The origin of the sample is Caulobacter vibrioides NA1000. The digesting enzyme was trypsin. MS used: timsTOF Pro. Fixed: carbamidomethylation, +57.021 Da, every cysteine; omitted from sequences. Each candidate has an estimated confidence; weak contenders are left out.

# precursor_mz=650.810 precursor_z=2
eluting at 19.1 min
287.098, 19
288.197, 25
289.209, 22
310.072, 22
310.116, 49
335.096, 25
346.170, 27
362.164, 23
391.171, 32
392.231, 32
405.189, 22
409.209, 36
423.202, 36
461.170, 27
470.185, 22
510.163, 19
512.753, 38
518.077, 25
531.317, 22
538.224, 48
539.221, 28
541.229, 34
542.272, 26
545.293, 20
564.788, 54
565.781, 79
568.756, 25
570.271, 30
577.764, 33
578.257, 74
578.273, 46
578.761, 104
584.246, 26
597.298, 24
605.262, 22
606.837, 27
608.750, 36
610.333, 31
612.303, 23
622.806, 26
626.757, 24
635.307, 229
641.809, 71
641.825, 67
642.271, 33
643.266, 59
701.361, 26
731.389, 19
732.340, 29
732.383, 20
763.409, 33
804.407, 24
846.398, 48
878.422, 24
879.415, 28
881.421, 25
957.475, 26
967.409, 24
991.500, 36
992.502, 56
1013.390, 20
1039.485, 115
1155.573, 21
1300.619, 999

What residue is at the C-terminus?
Lysine (K)

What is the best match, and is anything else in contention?
GDHLDKPEFDK
Match confidence: almost certain
Not ruled out: -

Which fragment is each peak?
- prec, 1300.62
- y5, 635.31
- b9, 1039.49
- prec-H2O²⁺, 641.81
- y9²⁺, 564.79
- b3, 310.12
- b5, 538.22
- y8, 991.50
- y3, 409.21
- b4, 423.20
- b10²⁺, 577.76
- y6, 763.41
- b10-H2O²⁺, 568.76
- y7, 878.42
- b4-H2O, 405.19

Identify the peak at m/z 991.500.
m/z 991.500, ion y8, the last 8 residues (LDKPEFDK), charge 1+.

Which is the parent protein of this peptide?
DNA-directed RNA polymerase subunit beta' (rpoC, Q9AAU1), residues 1273 to 1283.

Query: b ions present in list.
b3, b4, b5, b9 and b10.

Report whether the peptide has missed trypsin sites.
It has none.